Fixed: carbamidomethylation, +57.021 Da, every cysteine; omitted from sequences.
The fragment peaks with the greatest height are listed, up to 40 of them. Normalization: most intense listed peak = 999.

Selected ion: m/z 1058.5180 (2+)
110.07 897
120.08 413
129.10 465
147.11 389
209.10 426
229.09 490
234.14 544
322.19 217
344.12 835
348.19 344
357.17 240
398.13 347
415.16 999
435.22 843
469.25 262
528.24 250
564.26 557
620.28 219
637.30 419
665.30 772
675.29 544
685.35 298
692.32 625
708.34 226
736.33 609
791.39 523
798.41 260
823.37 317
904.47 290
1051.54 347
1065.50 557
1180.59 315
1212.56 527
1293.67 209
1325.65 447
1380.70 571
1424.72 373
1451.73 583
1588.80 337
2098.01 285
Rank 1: NNDALHASLEFLVQESNSK 0.99
Modifications: none
Elemental formula: C90H142N26O33
Calculated monoisotopic mass: 2115.0233 Da
Error: -0.9 ppm
Matched intensity: 93%
Bond coverage: 17 of 18
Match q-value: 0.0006
Assigned peaks:
110.07 897 imm(H)
120.08 413 imm(F)
129.10 465 y1-H2O
147.11 389 y1
209.10 426 int(HA)
229.09 490 b2
234.14 544 y2
322.19 217 int(ALH)
344.12 835 b3
348.19 344 y3
357.17 240 int(VQE)
398.13 347 b4-NH3
415.16 999 b4
435.22 843 y4
469.25 262 none
528.24 250 b5
564.26 557 y5
620.28 219 none
637.30 419 a6
665.30 772 b6
675.29 544 y6-NH3
685.35 298 none
692.32 625 y6
708.34 226 a7
736.33 609 b7
791.39 523 y7
798.41 260 none
823.37 317 b8
904.47 290 y8
1051.54 347 y9
1065.50 557 b10
1180.59 315 y10
1212.56 527 b11
1293.67 209 y11
1325.65 447 b12
1380.70 571 y12
1424.72 373 b13
1451.73 583 y13
1588.80 337 y14
2098.01 285 none

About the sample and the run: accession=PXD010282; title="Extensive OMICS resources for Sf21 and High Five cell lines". Organisms in this study: Spodoptera frugiperda and Trichoplusia ni. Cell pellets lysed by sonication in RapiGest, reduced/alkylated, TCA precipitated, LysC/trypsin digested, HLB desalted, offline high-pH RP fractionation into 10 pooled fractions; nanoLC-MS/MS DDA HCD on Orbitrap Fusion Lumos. Experimental condition: strain: Sf21; material: cells; extract: tryptic peptides, high pH reversed-phase prefractionated; method: MaxQuant Andromeda peak list, HCD FTMS. Digest: trypsin. Processing: isotope clusters collapsed and converted to charge 1; other peaks left as measured.